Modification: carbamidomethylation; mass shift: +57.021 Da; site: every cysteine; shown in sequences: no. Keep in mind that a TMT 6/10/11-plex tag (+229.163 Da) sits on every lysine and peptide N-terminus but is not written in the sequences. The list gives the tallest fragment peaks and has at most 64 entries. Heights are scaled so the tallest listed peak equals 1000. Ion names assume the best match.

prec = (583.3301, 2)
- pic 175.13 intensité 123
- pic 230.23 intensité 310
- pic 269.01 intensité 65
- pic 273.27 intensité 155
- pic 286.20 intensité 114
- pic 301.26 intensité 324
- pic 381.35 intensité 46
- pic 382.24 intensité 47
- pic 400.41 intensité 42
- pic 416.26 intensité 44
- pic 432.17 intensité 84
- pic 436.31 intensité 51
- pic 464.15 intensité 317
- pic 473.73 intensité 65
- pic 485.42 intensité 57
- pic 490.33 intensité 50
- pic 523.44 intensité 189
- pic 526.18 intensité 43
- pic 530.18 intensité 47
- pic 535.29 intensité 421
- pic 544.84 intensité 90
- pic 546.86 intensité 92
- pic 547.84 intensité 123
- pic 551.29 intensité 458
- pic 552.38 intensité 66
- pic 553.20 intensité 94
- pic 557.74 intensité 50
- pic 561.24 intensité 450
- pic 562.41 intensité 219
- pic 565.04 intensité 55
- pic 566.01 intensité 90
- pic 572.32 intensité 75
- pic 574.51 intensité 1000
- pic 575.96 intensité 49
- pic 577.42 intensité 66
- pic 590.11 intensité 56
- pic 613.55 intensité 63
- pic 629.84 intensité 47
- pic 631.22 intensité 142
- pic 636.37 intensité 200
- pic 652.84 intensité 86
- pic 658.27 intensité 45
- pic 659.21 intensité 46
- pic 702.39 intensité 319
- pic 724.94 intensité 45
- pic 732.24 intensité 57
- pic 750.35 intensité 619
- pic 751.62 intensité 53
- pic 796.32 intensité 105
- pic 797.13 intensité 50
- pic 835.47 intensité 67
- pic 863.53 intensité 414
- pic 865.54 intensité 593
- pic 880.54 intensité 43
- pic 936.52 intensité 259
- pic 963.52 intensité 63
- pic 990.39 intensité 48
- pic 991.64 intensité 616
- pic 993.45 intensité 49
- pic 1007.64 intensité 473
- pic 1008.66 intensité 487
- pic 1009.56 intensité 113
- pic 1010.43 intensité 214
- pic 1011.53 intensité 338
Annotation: y1 +R (175.13), y3 +LQ (416.26), y5 +TN (631.22), y6 +A (702.39), y7 +Y (865.54), b1 +A (301.26), b2 +Y (464.15), b3 +A (535.29), b4 +T (636.37), b5 +N (750.35), b6 +L (863.53), b7 +Q (991.64), y2-NH3 (286.20), a1 (273.27), a2 (436.31), a6 (835.47), a7 (963.52), prec-H2O 2+ (574.51)
ID: AYATNLQR (confident)
Modified residues: only the fixed ones; Calculated monoisotopic mass: 1164.6454 Da; Error: +0.2 ppm; Share of listed intensity explained: 49%; Taxon: Paratrimastix pyriformis

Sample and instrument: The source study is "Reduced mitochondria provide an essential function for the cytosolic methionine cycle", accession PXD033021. Organism: Paratrimastix pyriformis. Recorded for this sample: material: cells; tmt channels: differential centrifugation subcellular fractions (LOPIT). Peptides were produced with trypsin as the protease. Peptides were fragmented with CID and the spectra were recorded on Orbitrap Fusion. MS2 resolution: low (0.5 m/z tolerance).